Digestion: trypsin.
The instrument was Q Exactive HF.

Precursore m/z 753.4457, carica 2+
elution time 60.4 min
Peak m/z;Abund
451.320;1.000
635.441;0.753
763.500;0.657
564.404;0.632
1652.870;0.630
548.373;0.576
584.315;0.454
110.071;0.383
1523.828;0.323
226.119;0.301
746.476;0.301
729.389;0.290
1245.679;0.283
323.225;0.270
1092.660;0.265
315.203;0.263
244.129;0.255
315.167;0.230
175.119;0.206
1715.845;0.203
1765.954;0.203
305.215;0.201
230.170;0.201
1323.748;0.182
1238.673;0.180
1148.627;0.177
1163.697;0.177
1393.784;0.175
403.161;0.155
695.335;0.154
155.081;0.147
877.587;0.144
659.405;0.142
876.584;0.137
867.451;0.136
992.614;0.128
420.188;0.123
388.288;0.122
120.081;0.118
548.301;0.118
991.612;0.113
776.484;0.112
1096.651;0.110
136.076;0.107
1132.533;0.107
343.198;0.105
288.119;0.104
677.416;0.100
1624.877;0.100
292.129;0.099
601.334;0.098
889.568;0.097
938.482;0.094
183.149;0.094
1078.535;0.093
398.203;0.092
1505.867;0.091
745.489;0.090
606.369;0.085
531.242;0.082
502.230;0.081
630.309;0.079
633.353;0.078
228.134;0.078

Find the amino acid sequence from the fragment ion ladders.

With a charge of 2+, the precursor at m/z 753.4457 amounts to 1504.877 Da as a neutral molecule.

Starting from water plus a proton (19.018), the y series reads from the C-terminus:
y1 451.320: +432.302 = K(+304.21)
y2 564.404: +113.084 = L/I
y3 635.441: +71.037 = A
y4 763.500: +128.059 = Q
y5 876.584: +113.084 = L/I
y6 991.612: +115.028 = D
y7 1092.660: +101.048 = T
y8 1163.697: +71.037 = A
What remains between the final y ion and the whole peptide (MH+)? 342.19 = a mass that would fit R + W

b ladder from the N-terminus, baseline proton = 1.007:
b(n) 244.129: +243.122 = a mass that would fit R + S
b(n) 343.198: +99.069 = V
b(n) 630.309: +287.111 = a mass that would fit T + W

What the steps support is [gap 243.122]VATDLQALK[+304.2071]; they leave the rest open. Leu and Ile weigh the same, so both are written L.

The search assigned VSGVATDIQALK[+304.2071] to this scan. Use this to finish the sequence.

The gap of 243.122 is VSG, calculated 243.122.
Whole peptide: calculated 1504.879 Da, measured 1504.877.

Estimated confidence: 99%
Peaks accounted for: 451.320 y1 | 564.404 y2 | 635.441 y3 | 763.500 y4 | 876.584 y5 | 991.612 y6 | 1092.660 y7 | 1163.697 y8 | 244.129 b3 | 343.198 b4 | 630.309 b7 | 745.489 y4-18 | 746.476 y4-17 | 226.119 b3-18 | 315.203 a4 | 228.134 internal GVA | 288.119 internal ATD | 315.167 internal SGVA | 305.215 cleaved tag | 877.587 y5 13C | 992.614 y6 13C